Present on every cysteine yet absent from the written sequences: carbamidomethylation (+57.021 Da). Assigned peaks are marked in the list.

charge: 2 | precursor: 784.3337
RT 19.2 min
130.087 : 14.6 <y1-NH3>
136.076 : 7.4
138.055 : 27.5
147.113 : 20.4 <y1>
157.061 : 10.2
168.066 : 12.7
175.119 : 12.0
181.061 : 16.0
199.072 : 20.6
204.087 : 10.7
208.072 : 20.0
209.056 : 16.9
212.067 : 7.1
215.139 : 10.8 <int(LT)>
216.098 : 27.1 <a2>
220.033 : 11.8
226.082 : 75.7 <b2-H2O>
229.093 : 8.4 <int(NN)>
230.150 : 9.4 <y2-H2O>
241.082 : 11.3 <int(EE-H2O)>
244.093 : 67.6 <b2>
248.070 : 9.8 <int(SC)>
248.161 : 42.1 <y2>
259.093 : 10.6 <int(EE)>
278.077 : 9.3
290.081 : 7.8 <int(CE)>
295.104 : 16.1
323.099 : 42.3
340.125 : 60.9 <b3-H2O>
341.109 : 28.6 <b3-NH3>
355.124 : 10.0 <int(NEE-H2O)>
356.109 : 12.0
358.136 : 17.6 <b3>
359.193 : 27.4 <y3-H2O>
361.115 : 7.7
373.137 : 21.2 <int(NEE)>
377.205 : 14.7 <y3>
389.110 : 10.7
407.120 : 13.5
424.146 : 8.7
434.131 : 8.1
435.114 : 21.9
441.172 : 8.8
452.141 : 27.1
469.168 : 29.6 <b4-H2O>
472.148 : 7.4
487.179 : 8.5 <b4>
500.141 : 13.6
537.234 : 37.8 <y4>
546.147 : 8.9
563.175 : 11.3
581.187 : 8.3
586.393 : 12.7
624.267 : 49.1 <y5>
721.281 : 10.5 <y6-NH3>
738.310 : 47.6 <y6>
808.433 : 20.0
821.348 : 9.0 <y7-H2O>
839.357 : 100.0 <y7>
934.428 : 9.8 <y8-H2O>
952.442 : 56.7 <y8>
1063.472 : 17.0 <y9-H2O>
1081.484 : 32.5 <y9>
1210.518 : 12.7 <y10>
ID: ENNEELTNSCETK (confidence 0.99)
Modified residues: only the fixed ones | Elemental formula: C60H98N18O29S | Precursor error: +3.9 ppm | Bond coverage: 11 of 12 | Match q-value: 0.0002 | Organism: Equus caballus | Observed mass: 1566.653 Da | Residues whose order the peaks leave open: E1-N2

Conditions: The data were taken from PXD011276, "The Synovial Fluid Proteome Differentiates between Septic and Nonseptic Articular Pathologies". The specimen is from Equus caballus. Sample details: material: synovial fluid; health: osteochondrosis; extract: ProteoMiner low-abundance protein enrichment, on-bead tryptic digest. The proteins had been digested by trypsin. Which instrument? Q Exactive.